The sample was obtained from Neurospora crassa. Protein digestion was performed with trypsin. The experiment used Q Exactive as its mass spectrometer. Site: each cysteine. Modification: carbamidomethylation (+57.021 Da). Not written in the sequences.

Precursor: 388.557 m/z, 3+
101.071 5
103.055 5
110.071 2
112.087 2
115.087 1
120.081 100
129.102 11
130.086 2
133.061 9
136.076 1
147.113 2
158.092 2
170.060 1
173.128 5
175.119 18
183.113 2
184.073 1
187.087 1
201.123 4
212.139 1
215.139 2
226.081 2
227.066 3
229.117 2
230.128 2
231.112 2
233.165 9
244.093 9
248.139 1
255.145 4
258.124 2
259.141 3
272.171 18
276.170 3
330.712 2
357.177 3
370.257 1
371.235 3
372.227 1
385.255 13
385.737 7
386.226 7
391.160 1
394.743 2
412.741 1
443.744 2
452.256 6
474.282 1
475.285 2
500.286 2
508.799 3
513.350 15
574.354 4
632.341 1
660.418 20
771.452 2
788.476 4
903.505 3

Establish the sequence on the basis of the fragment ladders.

Precursor m/z 388.557, charge 3+, neutral mass 1162.649 Da.

For the y series, read from the C-terminus and start from water plus a proton (19.018):
y1 175.119: +156.101 = R
y2 272.171: +97.052 = P
y3 385.255: +113.084 = L/I
y4 513.350: +128.095 = K
y5 660.418: +147.068 = F
y6 788.476: +128.058 = Q
y7 903.505: +115.029 = D
The whole peptide (MH+) lies 260.15 above the last y ion, matching a gap (could be F + L/I, in either order)

These singly charged ions give only part of the sequence: [260.15 Da]DQFKLPR. Mass does not tell L from I, so L stands for either.

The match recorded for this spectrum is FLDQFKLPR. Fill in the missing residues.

Gap 260.15 -> FL (260.152)
Whole peptide: calculated 1162.650 Da, measured 1162.649.

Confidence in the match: 99%
Interpreted peaks: 175.12 [y1]; 272.17 [y2]; 385.26 [y3]; 513.35 [y4]; 660.42 [y5]; 330.71 [y5++]; 788.48 [y6]; 394.74 [y6++]; 903.51 [y7]; 452.26 [y7++]; 508.80 [y8++]; 158.09 [y1-NH3]; 255.15 [y2-NH3]; 771.45 [y6-NH3]; 386.23 [y6-NH3++]; 443.74 [y7-NH3++]; 500.29 [y8-NH3++]; 233.17 [a2]; 201.12 [int LD-CO]; 229.12 [int LD]; 244.09 [int DQ]; 276.17 [int FK]; 357.18 [int LDQ]; 391.16 [int DQF]; 101.07 [imm. Q]; 112.09 [imm. R-NH3]; 120.08 [imm. F]